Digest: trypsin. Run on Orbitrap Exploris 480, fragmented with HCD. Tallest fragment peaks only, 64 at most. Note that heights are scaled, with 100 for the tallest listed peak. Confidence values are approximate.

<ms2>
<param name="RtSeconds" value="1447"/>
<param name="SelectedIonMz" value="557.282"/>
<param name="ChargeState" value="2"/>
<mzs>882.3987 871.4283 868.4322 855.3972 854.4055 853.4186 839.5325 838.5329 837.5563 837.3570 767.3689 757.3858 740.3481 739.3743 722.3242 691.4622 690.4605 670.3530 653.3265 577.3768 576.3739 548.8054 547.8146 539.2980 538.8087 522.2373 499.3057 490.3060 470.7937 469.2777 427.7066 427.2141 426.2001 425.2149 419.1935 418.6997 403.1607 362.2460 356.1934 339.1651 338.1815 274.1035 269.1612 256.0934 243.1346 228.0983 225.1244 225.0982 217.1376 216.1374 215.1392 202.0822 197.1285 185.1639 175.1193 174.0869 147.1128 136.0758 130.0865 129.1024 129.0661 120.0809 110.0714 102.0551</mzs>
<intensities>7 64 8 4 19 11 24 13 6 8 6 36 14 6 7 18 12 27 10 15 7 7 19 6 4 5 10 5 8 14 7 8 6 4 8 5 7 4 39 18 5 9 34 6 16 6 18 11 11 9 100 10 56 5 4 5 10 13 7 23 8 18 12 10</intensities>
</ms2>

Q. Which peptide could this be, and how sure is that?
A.
#1 EINSNSLSHI (0.99)

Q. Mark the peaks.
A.
m/z 269.1612: y2
m/z 356.1934: y3
m/z 469.2777: y4
m/z 670.3530: y6
m/z 757.3858: y7
m/z 871.4283: y8
m/z 243.1346: b2
m/z 338.1815: y3-18
m/z 653.3265: y6-17
m/z 739.3743: y7-18
m/z 853.4186: y8-18
m/z 854.4055: y8-17
m/z 427.2141: y8-18^2
m/z 427.7066: y8-17^2
m/z 225.1244: b2-18
m/z 339.1651: b3-18
m/z 426.2001: b4-18
m/z 102.0551: a1
m/z 215.1392: a2
m/z 174.0869: int. NS-28
m/z 202.0822: int. NS
m/z 225.0982: int. SH
m/z 403.1607: int. NSNS
m/z 425.2149: int. SLSH
m/z 110.0714: imm H

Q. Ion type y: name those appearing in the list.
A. y2, y3, y4, y6, y7 and y8.

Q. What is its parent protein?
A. Mannitol 2-dehydrogenase (Celly_2885, F0RC38, Cellulophaga lytica), residues 489 to 498.

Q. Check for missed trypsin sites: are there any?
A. Count: 0.

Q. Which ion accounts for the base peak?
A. The signal at m/z 215.1392 is annotated a2: the first 2 residues (EI), charge 1+, minus CO.